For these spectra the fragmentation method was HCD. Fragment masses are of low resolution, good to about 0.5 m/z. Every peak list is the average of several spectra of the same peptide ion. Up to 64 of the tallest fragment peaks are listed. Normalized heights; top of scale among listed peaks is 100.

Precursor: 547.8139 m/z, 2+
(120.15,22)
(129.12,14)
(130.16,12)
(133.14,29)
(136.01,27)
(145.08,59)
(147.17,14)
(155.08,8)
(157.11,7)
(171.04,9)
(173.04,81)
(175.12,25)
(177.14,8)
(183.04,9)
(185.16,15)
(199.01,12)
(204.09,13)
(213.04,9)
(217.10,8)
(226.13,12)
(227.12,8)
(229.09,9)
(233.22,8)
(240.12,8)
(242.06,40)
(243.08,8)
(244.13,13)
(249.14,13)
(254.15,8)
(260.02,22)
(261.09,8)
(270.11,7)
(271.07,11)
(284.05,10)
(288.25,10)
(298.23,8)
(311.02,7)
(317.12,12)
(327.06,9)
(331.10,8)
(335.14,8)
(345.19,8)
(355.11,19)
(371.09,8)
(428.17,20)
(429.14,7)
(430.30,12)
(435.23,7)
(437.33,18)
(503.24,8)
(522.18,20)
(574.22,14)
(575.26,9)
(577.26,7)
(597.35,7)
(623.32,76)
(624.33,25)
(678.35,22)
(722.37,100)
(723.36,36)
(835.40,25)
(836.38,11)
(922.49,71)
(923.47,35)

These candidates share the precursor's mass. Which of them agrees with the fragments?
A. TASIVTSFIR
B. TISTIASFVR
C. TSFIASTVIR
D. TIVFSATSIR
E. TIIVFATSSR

A. How many b and y ions match? 10 for A, 1 for B, 3 for C, 2 for D and 4 for E.

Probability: 99%
Assignments: y1 = 175.12 | y2 = 288.25 | y3 = 435.23 | y4 = 522.18 | y5 = 623.32 | y6 = 722.37 | y7 = 835.40 | y8 = 922.49 | b2 = 173.04 | b3 = 260.02 | y1-H2O = 157.11 | y2-H2O = 270.11 | b2-H2O = 155.08 | b3-H2O = 242.06 | b4-H2O = 355.11 | a2 = 145.08 | a4 = 345.19 | imm(F) = 120.15 | y5 isotope = 624.33 | y6 isotope = 723.36 | y7 isotope = 836.38 | y8 isotope = 923.47